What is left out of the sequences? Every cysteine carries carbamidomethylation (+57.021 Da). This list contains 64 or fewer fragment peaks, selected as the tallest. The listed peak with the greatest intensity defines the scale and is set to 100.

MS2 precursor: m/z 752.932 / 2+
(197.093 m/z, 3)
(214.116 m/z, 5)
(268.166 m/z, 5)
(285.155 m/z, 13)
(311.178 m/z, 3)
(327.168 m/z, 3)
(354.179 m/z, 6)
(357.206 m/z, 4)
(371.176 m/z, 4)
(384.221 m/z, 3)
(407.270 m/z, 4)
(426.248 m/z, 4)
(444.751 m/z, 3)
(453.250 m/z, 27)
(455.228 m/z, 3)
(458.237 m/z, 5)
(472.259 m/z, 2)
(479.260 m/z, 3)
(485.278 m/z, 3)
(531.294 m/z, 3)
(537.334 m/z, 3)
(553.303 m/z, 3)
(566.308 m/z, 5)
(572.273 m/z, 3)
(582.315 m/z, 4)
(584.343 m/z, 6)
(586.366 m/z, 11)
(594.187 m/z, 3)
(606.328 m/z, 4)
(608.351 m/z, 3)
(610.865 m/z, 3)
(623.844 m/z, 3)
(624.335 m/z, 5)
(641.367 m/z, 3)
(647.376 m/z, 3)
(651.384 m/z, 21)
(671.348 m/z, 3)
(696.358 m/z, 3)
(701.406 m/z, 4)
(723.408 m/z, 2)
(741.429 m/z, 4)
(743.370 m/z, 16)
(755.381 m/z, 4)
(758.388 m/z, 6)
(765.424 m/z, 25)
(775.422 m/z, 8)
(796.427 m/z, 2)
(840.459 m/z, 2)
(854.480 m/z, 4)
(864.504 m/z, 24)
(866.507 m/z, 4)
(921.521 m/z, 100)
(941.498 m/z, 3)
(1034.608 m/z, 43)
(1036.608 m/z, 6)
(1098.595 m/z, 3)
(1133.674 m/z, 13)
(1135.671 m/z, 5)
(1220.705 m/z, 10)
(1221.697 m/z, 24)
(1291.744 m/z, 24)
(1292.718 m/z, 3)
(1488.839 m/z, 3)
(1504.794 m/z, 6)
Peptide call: NVASVLGVNPFFLK
Confidence: 99%
Calculated monoisotopic mass: 1503.8449 Da | Explained intensity: 63% | Bond coverage: 9 of 13 | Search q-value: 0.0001 | From protein: DNA polymerase III subunit delta (SAMN05444388_11068, A0A1M5SNL8) | Protein's organism: Flavobacterium johnsoniae | Precursor neutral mass: 1503.849 Da | Residues whose order the peaks leave open: N1-V2, P10-F11, F12-K14
Fragment assignments:
m/z 407.270: y3
m/z 651.384: y5
m/z 765.424: y6
m/z 864.504: y7
m/z 921.521: y8
m/z 1034.608: y9
m/z 1133.674: y10
m/z 1220.705: y11
m/z 610.865: y11++
m/z 1291.744: y12
m/z 214.116: b2
m/z 285.155: b3
m/z 584.343: b6
m/z 641.367: b7
m/z 854.480: b9
m/z 1098.595: b11
m/z 197.093: b2-NH3
m/z 354.179: b4-H2O
m/z 453.250: b5-H2O
m/z 624.335: b7-NH3
m/z 723.408: b8-NH3

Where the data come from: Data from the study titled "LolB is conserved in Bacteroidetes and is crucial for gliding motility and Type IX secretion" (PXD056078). The analysed material came from Flavobacterium johnsoniae. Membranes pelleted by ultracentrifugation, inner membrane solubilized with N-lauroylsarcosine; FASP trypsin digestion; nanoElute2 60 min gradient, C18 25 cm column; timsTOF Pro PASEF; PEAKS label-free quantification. Protein digestion was performed with trypsin. The instrument used was timsTOF Pro.